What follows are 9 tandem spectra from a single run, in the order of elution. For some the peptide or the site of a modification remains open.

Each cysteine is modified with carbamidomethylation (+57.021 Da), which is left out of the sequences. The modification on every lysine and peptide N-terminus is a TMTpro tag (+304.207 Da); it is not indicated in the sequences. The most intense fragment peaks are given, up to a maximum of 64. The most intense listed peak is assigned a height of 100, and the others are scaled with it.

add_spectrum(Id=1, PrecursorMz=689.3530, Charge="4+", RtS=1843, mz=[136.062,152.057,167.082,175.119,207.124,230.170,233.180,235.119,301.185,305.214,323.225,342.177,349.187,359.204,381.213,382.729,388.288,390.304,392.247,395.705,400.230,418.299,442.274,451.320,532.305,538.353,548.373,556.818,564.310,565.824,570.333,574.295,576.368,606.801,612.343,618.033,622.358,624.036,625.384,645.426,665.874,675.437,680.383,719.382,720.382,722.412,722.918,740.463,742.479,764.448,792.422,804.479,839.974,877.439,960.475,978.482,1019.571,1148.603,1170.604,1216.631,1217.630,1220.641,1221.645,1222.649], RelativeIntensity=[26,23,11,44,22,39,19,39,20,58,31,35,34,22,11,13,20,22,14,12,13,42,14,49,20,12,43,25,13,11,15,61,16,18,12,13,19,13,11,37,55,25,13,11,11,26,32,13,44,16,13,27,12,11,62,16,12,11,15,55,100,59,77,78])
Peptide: SGT[Phospho]GSGGSTPHISGPGPGRPSSK as its M+1 isotope [moderate, 65%] or SGTGS[Phospho]GGSTPHISGPGPGRPSSK as its M+1 isotope [very low, 20%]
Precursor neutral mass: 2753.383 Da (M+1 peak)
Explained peaks for the leading candidate: 305.214 [whole tag]; 392.247 [b1]; 451.320 [y1]; 532.305 [b3-H3PO4]; 538.353 [y2]; 606.801 [b11-H3PO4++]; 622.358 [y10++]; 625.384 [y3]; 665.874 [y11++]; 722.412 [y12++]; 722.918 [y12++ isotope]; 877.439 [b8-H3PO4]; 978.482 [b9-H3PO4]

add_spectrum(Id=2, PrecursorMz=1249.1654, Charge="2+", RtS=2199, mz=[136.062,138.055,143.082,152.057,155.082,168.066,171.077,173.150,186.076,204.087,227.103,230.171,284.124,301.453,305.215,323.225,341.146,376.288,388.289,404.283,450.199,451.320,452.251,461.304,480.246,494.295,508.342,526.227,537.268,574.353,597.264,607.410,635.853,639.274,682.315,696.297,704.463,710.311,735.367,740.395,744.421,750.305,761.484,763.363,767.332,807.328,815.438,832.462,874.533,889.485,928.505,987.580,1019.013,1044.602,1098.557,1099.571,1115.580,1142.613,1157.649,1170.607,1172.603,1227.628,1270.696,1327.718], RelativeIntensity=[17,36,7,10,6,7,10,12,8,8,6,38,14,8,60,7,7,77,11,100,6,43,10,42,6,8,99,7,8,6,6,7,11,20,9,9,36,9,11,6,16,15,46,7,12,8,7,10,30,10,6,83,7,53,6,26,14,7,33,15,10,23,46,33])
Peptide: VGP[Oxidation]P[Oxidation]GPSGNAGP[Oxidation]P[Oxidation]GP[Oxidation]P[Oxidation]GPVGK [moderate, 75%]
Precursor neutral mass: 2496.316 Da
Explained peaks: 143.082 [int(GP[Oxidation]-CO)]; 155.082 [int(GP)]; 171.077 [int(GP[Oxidation])]; 227.103 [int(P[Oxidation]P[Oxidation])]; 284.124 [int(GP[Oxidation]P[Oxidation])]; 305.215 [whole tag]; 341.146 [int(GP[Oxidation]P[Oxidation]G)]; 376.288 [a1]; 404.283 [b1]; 451.320 [y1]; 461.304 [b2]; 480.246 [int(P[Oxidation]P[Oxidation]GPV)]; 508.342 [y2]; 526.227 [int(P[Oxidation]GPSGN)]; 537.268 [int(P[Oxidation]P[Oxidation]GPVG)]; 574.353 [b3]; 607.410 [y3]; 635.853 [y10++]; 704.463 [y4]; 744.421 [b5]; 761.484 [y5]; 874.533 [y6]; 928.505 [b7]; 987.580 [y7]; 1019.013 [y19++]; 1044.602 [y8]; 1099.571 [b9]; 1142.613 [a10]; 1157.649 [y9]; 1170.607 [b10]; 1227.628 [b11]; 1270.696 [y10]; 1327.718 [y11]

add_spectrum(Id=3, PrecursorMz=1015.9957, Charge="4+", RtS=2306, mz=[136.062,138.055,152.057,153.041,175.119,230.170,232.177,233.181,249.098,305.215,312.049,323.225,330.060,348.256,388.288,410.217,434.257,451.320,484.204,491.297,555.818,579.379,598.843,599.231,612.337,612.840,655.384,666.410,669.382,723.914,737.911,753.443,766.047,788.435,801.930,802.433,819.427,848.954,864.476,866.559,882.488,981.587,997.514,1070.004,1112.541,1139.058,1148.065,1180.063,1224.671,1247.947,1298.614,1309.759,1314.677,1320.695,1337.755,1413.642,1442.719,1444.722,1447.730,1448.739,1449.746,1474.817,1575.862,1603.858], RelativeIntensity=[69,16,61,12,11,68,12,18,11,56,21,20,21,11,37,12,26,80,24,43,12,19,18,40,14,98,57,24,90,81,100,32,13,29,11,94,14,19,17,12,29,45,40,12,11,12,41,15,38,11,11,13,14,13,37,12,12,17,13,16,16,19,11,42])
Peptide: EKDENLHEPPSSDDM[Oxidation]KS[Phospho]DDESSQK as its M+1 isotope [very low, 35%] or EKDENLHEPPSS[Phospho]DDM[Oxidation]KSDDESSQK as its M+1 isotope [very low, 30%] or EKDENLHEPPS[Phospho]SDDM[Oxidation]KSDDESSQK as its M+1 isotope [very low, 30%]
Precursor neutral mass: 4059.954 Da (M+1 peak)
Explained peaks for the leading candidate: 305.215 [whole tag]; 434.257 [b1]; 451.320 [y1]; 484.204 [int(PPSSD)]; 491.297 [b3++]; 555.818 [b4++]; 579.379 [y2]; 599.231 [int(PPSSDD)]; 612.840 [b5++]; 666.410 [y3]; 669.382 [b6++]; 737.911 [b7++]; 753.443 [y4]; 802.433 [b8++]; 864.476 [y5-H2O]; 866.559 [b2]; 882.488 [y5]; 981.587 [b3]; 997.514 [y6]; 1112.541 [y7]; 1180.063 [y16-H3PO4++]; 1224.671 [b5]; 1309.759 [a6]; 1337.755 [b6]; 1474.817 [b7]; 1575.862 [a8]; 1603.858 [b8]

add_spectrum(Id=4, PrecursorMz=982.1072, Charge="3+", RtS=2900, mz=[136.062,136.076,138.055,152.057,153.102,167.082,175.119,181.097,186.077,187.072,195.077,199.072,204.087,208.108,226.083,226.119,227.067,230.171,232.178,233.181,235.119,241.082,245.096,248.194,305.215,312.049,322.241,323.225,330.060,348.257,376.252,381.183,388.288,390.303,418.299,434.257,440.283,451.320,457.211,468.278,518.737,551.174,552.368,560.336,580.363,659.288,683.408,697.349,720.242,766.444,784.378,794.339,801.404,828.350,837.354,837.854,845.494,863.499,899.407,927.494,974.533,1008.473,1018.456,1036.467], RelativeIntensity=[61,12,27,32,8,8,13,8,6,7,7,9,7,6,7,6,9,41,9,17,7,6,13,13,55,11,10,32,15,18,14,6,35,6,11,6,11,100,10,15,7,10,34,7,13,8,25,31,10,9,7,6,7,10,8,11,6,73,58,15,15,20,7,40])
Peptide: YGGDSDHPS[Phospho]DGETSVQPM[Oxidation]MTK as its M+1 isotope [moderate, 75%] or YGGDSDHPSDGETS[Phospho]VQPM[Oxidation]MTK as its M+1 isotope [very low, 10%] or YGGDSDHPS[Phospho]DGETSVQP[Oxidation]MMTK as its M+1 isotope [very low, 5%] or YGGDSDHPSDGET[Phospho]SVQPM[Oxidation]MTK as its M+1 isotope [very low, 5%]
Precursor neutral mass: 2943.300 Da (M+1 peak)
Explained peaks for the leading candidate: 136.076 [immonium Y]; 305.215 [whole tag]; 440.283 [a1]; 451.320 [y1]; 468.278 [b1]; 518.737 [b7++]; 552.368 [y2]; 659.288 [b10-H3PO4++]; 683.408 [y3]; 697.349 [b4]; 766.444 [y4-CH4SO]; 784.378 [b5]; 863.499 [y5-CH4SO]; 899.407 [b6]; 927.494 [y5]; 1008.473 [a7]; 1018.456 [b7-H2O]; 1036.467 [b7]

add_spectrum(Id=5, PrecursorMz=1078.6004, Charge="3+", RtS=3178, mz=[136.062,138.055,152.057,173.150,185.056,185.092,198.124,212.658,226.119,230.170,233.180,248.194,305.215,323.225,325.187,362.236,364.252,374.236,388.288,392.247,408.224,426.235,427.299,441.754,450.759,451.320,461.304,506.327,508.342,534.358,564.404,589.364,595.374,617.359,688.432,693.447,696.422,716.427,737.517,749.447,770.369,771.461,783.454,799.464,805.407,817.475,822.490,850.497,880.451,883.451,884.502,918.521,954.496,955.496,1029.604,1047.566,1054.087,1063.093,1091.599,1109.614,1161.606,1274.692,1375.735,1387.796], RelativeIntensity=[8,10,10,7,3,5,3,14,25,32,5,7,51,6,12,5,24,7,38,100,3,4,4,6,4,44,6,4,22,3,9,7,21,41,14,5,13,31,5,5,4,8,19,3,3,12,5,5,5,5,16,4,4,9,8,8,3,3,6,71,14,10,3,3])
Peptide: SPQVTTENITTNTKPQTSTSGK as its M+1 isotope [moderate, 80%] or SPQVTTENITTN[Deamidated]TKPQTSTSGK [very low, 15%]
Precursor neutral mass: 3232.779 Da (M+1 peak)
Explained peaks for the leading candidate: 198.124 [int(PQ-CO)]; 226.119 [int(PQ)]; 305.215 [whole tag]; 325.187 [int(PQV)]; 364.252 [a1]; 392.247 [b1]; 426.235 [int(PQVT)]; 451.320 [y1]; 461.304 [a2]; 508.342 [y2]; 534.358 [int(TK)]; 589.364 [a3]; 595.374 [y3]; 617.359 [b3]; 688.432 [a4]; 696.422 [y4]; 716.427 [b4]; 749.447 [int(TNTK)]; 771.461 [y9++]; 783.454 [y5]; 799.464 [b5-H2O]; 817.475 [b5]; 884.502 [y6]; 918.521 [b6]; 1047.566 [b7]; 1054.087 [b14-NH3++]; 1091.599 [y8-H2O]; 1109.614 [y8]; 1161.606 [b8]; 1274.692 [b9]; 1375.735 [b10]

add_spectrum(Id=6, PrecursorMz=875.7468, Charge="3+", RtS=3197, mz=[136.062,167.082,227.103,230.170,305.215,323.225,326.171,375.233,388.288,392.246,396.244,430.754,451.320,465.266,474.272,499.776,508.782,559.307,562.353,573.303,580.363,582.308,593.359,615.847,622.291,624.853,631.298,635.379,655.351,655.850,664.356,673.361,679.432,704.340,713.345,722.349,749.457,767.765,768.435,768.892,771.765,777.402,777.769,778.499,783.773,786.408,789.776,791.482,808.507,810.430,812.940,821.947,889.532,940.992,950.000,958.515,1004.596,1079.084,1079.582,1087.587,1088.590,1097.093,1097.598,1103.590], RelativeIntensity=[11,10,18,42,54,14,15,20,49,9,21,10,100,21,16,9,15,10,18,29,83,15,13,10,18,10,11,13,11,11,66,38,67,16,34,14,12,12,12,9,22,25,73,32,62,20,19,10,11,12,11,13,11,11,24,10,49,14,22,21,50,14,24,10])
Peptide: SSRRS[Phospho]SS[Phospho]ELS[Phospho]PEVVEK [moderate, 65%] or SSRRSS[Phospho]S[Phospho]ELS[Phospho]PEVVEK [very low, 25%] or SSRRS[Phospho]S[Phospho]SELS[Phospho]PEVVEK [very low, 5%]
Precursor neutral mass: 2624.219 Da
Explained peaks for the leading candidate: 305.215 [whole tag]; 326.171 [int(PEV)]; 392.246 [b1]; 396.244 [b4++]; 430.754 [b5-H3PO4++]; 451.320 [y1]; 474.272 [b6-H3PO4++]; 562.353 [y2-H2O]; 580.363 [y2]; 622.291 [b8-H3PO4++]; 635.379 [b3]; 679.432 [y3]; 778.499 [y4]; 791.482 [b4]; 889.532 [y5-H2O]; 1004.596 [y6]

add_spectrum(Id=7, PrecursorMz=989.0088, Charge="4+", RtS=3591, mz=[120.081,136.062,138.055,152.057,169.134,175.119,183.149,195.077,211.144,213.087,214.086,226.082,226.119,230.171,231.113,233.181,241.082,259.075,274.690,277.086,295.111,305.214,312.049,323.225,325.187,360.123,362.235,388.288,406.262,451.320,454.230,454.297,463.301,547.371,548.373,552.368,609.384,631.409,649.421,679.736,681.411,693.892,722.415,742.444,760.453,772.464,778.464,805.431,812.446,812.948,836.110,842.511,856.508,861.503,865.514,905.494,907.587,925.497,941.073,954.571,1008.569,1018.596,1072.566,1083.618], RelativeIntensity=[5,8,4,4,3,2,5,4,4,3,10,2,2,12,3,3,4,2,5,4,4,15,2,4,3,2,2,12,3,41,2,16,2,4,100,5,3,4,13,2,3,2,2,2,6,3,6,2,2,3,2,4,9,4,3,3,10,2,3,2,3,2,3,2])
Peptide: TKS[Phospho]PGRAPGTPAPVQEENDSTAFM[Oxidation]ETPK as its M+1 isotope [high, 95%]
Cleavages seen: 10 of 27 | Precursor neutral mass: 3952.006 Da (M+1 peak)
Explained peaks: 120.081 [immonium F]; 226.119 [int(APG)]; 259.075 [int(M[Oxidation]E-H2O)]; 274.690 [y2++]; 277.086 [int(M[Oxidation]E)]; 295.111 [int(FM[Oxidation])]; 305.214 [whole tag]; 325.187 [int(PVQ)]; 406.262 [b1]; 451.320 [y1]; 454.230 [int(PVQE)]; 454.297 [b3-H3PO4++]; 548.373 [y2]; 609.384 [b6-H3PO4++]; 631.409 [y3-H2O]; 649.421 [y3]; 693.892 [b7++]; 760.453 [y4-H2O]; 772.464 [b10-H3PO4++]; 778.464 [y4]; 812.446 [b10-H2O++]; 812.948 [b10-H2O++ isotope]; 836.110 [b18+++]; 856.508 [b12-H3PO4++]; 861.503 [y5-CH4SO]; 905.494 [b12++]; 907.587 [b3-H3PO4]; 925.497 [y5]; 954.571 [b14-H3PO4++]; 1008.569 [y6-CH4SO]; 1018.596 [b15-H3PO4++]; 1072.566 [y6]

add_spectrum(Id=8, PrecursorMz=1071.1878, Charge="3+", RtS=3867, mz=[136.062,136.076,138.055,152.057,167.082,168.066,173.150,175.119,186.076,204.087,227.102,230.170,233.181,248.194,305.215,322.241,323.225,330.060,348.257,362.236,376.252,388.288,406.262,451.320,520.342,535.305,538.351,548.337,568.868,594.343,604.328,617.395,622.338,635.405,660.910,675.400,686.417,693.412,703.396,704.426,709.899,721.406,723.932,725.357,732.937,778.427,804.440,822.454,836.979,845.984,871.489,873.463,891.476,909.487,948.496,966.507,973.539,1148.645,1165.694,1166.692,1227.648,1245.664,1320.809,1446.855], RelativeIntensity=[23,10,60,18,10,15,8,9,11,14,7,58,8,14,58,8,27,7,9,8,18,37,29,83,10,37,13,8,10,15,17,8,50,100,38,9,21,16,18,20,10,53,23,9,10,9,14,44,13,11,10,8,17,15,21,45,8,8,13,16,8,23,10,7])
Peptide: TESVTSGPLS[Phospho]PEGS[Phospho]PSKS[Phospho]PSK [very high, 98%]
Mass error: +2.9 ppm | Cleavages seen: 11 of 20 | Precursor neutral mass: 3210.542 Da
Explained peaks: 227.102 [int(PE)]; 305.215 [whole tag]; 406.262 [b1]; 451.320 [y1]; 520.342 [y2-H2O]; 535.305 [b2]; 538.351 [y2]; 568.868 [y5-H3PO4++]; 594.343 [a3]; 604.328 [b3-H2O]; 617.395 [y3-H2O]; 622.338 [b3]; 635.405 [y3]; 660.910 [y7-H3PO4++]; 693.412 [a4]; 703.396 [b4-H2O]; 704.426 [y4-H3PO4]; 709.899 [y7++]; 721.406 [b4]; 804.440 [b5-H2O]; 822.454 [b5]; 891.476 [b6-H2O]; 909.487 [b6]; 948.496 [b7-H2O]; 966.507 [b7]; 1245.664 [b10-H3PO4]; 1320.809 [y7-H3PO4]

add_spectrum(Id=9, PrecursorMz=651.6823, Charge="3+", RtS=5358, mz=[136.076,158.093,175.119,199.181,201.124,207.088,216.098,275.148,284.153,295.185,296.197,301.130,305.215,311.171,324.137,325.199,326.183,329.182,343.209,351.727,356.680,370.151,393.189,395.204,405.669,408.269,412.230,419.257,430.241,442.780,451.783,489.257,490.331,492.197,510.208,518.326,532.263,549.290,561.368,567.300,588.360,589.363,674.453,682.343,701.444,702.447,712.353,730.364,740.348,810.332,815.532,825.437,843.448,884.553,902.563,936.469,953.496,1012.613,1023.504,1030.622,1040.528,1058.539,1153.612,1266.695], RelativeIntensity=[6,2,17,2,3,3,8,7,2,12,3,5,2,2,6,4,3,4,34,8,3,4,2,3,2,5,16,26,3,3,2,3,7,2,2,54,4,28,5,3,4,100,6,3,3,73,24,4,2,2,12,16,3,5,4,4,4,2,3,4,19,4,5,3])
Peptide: PRGSQSSETQRTSAR as its M+1 isotope [very low, 35%]
Precursor neutral mass: 1952.025 Da (M+1 peak)
Explained peaks: 158.093 [y1-NH3]; 175.119 [y1]; 305.215 [whole tag]; 567.300 [b8++]

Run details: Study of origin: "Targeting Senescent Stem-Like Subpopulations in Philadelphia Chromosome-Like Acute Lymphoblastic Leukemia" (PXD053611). The sample derives from Mus musculus. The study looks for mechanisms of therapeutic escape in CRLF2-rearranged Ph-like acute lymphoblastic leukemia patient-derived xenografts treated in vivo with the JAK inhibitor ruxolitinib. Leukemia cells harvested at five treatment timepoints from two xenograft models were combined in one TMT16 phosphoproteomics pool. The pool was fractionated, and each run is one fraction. Recorded for this sample: run type: fraction series; material: leukemia cells from xenograft; health: CRLF2-rearranged Ph-like B-cell acute lymphoblastic leukemia; treatment: ruxolitinib in vivo; extract: TiO2 phosphopeptide enrichment; mixed channels: ruxolitinib 0, 3, 7, 28, 56 days in two xenograft models; fraction: 11. The proteins were cleaved with trypsin. The instrument was Q Exactive HF, and the fragmentation method was HCD.